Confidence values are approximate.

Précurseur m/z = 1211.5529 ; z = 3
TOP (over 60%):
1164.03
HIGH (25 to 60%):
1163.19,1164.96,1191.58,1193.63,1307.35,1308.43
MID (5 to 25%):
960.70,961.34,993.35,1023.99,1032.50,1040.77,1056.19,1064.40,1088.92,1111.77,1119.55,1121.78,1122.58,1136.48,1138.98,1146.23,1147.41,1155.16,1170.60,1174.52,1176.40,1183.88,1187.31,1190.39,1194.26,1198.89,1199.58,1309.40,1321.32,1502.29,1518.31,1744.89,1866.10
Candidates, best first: {"(+57.02)-ILSC(+57.02)TPYSADAAPGWAFDGSSTGQATTANSDTNLK": "very low"}
Measured neutral mass: 3631.637 Da
Fragment assignments: 993.35 = y20++ | 1032.50 = b9-H2O+ | 1064.40 = y10+ | 1164.03 = y23++ | 1198.89 = y24++ | 1307.35 = b12+ | 1308.43 = b12+ iso1

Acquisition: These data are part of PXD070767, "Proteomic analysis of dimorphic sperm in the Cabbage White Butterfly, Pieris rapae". Organism(s): Pieris rapae rapae. Experimental condition: health: wild-caught adult male. Digestion: trypsin. Instrument and fragmentation method: Orbitrap Fusion Lumos, CID. Low-resolution MS/MS; allow 0.5 m/z on fragment masses.